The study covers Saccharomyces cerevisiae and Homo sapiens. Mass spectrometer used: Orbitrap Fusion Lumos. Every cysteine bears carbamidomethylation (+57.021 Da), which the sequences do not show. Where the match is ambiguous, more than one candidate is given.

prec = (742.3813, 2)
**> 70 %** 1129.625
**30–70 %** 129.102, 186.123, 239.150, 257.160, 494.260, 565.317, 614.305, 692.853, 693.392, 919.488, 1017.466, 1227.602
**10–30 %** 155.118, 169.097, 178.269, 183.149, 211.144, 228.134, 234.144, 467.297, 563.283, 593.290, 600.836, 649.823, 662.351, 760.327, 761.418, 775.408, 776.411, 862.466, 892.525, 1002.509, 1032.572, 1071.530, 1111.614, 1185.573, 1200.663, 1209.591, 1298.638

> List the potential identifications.
GKAPIGTVVS[+79.9663]PYSK
Assignment confidence: 0.99

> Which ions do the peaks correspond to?
129.10 -> y1-18, 169.10 -> b2-17, 183.15 -> PI-28 internal, 186.12 -> b2, 211.14 -> PI internal, 234.14 -> y2, 239.15 -> b3-18, 257.16 -> b3, 467.30 -> b5, 494.26 -> y4, 563.28 -> y5-98, 565.32 -> y11-98^2, 600.84 -> y12-98^2, 614.31 -> y11^2, 649.82 -> y12^2, 662.35 -> y6-98, 693.39 -> p-98^2, 760.33 -> y6, 761.42 -> y7-98, 862.47 -> y8-98, 892.53 -> b10-98, 919.49 -> y9-98, 1017.47 -> y9, 1032.57 -> y10-98, 1129.63 -> y11-98, 1200.66 -> y12-98, 1209.59 -> y11-18, 1227.60 -> y11, 1298.64 -> y12

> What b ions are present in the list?
b2, b3 and b5.